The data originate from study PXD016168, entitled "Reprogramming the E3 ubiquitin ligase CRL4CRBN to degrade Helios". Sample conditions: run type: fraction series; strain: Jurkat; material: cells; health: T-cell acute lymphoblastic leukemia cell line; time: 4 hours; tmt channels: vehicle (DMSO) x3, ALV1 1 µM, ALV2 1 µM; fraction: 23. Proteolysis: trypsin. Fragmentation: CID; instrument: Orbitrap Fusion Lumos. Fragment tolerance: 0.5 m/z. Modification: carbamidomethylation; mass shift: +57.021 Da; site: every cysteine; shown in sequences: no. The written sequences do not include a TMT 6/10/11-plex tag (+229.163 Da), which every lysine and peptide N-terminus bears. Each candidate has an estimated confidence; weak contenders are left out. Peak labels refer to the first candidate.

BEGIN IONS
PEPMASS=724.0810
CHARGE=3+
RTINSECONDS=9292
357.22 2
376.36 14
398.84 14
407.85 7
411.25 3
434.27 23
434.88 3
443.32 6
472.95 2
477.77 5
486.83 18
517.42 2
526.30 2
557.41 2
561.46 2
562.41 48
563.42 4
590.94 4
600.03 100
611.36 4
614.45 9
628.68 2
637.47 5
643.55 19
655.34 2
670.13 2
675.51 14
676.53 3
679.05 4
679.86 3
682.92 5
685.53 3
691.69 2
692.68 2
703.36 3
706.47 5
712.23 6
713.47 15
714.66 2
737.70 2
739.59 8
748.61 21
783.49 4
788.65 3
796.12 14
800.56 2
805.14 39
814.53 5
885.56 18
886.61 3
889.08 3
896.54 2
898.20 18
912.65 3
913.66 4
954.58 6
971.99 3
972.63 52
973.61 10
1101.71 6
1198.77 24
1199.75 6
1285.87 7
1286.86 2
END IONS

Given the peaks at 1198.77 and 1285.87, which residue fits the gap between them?
The step is 87.10; serine (S) has residue mass 87.03 and matches it.

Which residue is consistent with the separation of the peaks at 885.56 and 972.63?
Subtraction gives 87.07, which matches the residue mass of serine (S) (87.03).

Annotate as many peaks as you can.
376.36: y1
562.41: y2
675.51: y3
788.65: y4
1101.71: y7
1198.77: y8
600.03: y8^2
1285.87: y9
643.55: y9^2
679.05: y10^2
557.41: b4
614.45: b5
713.47: b6
814.53: b7
885.56: b8
972.63: b9
486.83: b9^2
748.61: b14^2
805.14: b15^2
898.20: b16^2
434.27: b8-H2O^2
954.58: b9-H2O
682.92: b13-H2O^2
796.12: b15-H2O^2
889.08: b16-H2O^2
685.53: a6
563.42: y2 isotope
676.53: y3 isotope
714.66: b6 isotope
973.61: b9 isotope
1199.75: y8 isotope
1286.86: y9 isotope

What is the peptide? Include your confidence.
AANAGVTASPPTDLIWK
Chance of being right: 99%
Alternative assignments: n/a

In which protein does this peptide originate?
Lamin-B1 (LMNB1, P20700), residues 500 to 516.

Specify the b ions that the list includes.
b4, b5, b6, b7, b8, b9, b14, b15 and b16.

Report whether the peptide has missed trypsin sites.
Missed sites: 0.